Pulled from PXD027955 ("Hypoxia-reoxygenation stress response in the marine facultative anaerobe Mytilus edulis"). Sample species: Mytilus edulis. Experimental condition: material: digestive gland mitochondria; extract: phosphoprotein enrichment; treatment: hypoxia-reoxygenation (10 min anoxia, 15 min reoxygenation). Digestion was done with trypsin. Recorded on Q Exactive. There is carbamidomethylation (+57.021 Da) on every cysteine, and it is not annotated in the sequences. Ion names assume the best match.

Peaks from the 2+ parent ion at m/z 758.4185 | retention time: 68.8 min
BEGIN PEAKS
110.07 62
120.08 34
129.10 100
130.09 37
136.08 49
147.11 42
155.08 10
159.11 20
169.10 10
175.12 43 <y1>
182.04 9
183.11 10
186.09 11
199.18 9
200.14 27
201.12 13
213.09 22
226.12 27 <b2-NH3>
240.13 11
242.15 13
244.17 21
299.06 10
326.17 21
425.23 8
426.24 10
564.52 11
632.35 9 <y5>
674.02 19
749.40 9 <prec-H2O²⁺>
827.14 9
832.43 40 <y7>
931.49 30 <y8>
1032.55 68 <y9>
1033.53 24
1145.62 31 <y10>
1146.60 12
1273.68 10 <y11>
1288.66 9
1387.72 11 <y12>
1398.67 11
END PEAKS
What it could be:
1) KNQLTVAEATVWR (99%)
Mods: none | Chemical formula: C67H110N20O20 | Calculated monoisotopic mass: 1514.8205 Da | Mass error: +1.3 ppm | Share of listed intensity explained: 30% | Backbone bonds with an ion: 8 of 12 | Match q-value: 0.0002